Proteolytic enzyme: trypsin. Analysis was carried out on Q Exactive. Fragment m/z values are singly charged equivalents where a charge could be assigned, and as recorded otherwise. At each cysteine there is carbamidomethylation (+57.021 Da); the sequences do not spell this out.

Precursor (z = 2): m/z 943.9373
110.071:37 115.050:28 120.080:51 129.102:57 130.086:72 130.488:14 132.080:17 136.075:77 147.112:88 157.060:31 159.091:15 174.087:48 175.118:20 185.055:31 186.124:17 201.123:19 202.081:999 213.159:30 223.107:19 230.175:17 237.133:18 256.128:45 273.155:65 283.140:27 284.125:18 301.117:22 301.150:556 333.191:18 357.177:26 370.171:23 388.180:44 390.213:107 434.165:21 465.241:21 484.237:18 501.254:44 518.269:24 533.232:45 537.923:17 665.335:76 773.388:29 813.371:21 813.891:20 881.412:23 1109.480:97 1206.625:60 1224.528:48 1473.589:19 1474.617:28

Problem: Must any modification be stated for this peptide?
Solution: No, none to report.

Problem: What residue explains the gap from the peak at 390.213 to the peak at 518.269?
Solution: The spacing of 128.056 matches glutamine (Q), whose residue mass is 128.059.

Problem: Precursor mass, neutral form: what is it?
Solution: 1885.860 Da, the result of (m/z minus 1.00728) times 2.

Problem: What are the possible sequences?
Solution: SNVLSYNNGSADFQGWK (0.98)

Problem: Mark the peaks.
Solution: 147.112 y1, 333.191 y2, 390.213 y3, 518.269 y4, 665.335 y5, 202.081 b2, 301.150 b3, 129.102 y1-18, 130.086 y1-17, 185.055 b2-17, 283.140 b3-18, 284.125 b3-17, 484.237 b5-17, 174.087 a2, 273.155 a3, 201.123 int LS, 213.159 int VL, 120.080 imm(F), 136.075 imm(Y), 159.091 imm(W)

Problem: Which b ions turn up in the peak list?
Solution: b2 and b3.

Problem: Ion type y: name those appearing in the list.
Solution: y1, y2, y3, y4 and y5.

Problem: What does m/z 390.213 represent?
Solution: That's y3 at m/z 390.213, in other words the last 3 residues (GWK), charge 1+.

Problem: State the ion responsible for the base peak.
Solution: Peak m/z 202.081 -> b2: the first 2 residues (SN), charge 1+.